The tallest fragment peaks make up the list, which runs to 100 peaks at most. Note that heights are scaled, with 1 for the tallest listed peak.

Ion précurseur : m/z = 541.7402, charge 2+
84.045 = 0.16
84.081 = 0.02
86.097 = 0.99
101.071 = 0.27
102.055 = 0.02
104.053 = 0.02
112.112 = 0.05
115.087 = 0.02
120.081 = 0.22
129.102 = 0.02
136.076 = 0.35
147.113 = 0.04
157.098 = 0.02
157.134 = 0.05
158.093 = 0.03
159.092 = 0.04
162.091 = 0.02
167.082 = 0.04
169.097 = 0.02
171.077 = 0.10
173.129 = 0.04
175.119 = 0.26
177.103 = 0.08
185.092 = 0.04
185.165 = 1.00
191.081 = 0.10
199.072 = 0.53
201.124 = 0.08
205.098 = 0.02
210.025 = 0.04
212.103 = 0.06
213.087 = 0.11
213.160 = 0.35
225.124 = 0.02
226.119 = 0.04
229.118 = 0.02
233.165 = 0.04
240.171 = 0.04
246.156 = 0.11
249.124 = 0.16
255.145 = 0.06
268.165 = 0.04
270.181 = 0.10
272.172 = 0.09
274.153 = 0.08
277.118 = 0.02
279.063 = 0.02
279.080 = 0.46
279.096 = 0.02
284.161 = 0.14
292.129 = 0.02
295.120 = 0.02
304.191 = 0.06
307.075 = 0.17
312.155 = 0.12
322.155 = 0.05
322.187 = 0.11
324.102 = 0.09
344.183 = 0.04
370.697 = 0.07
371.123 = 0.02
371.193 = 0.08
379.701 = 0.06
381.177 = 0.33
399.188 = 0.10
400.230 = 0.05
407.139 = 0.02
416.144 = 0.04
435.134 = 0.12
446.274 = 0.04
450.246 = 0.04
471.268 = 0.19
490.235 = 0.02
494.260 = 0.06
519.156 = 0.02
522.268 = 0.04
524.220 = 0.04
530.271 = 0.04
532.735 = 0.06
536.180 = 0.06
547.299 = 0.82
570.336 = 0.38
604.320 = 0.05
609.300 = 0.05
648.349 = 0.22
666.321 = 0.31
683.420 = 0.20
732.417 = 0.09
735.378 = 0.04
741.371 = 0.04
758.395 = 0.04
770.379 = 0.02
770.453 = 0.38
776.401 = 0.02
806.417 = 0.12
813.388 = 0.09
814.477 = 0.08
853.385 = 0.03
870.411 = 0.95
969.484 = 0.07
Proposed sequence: C(+39.99)YQTPQFR (prob. 0.70)
Neutral mass: 1081.466 Da
What each peak is: 84.045 is imm Q-NH3, 101.071 is imm Q, 120.081 is imm F, 136.076 is imm Y, 158.093 is y1-NH3+, 175.119 is y1+, 274.153 is y4++, 279.080 is a2+, 307.075 is b2+, 322.187 is y2+, 379.701 is y6-H2O++, 407.139 is a3+, 435.134 is b3+, 450.246 is y3+, 519.156 is b4-NH3+, 530.271 is y4-NH3+, 532.735 is parent-H2O++, 536.180 is b4+, 547.299 is y4+, 648.349 is y5+, 758.395 is y6-H2O+, 776.401 is y6+

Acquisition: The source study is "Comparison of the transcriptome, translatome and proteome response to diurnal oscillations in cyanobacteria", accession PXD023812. Organism of origin: Synechocystis sp. PCC 6803 substr. GT-I. Experimental condition: strain: PCC 6803 substrain GT-I; material: cells; medium: BG-11; setting: turbidostat photobioreactor, artificial day-night light regime, 7% CO2. The protease used was trypsin. Precursors were fragmented using HCD; instrument: Q Exactive HF.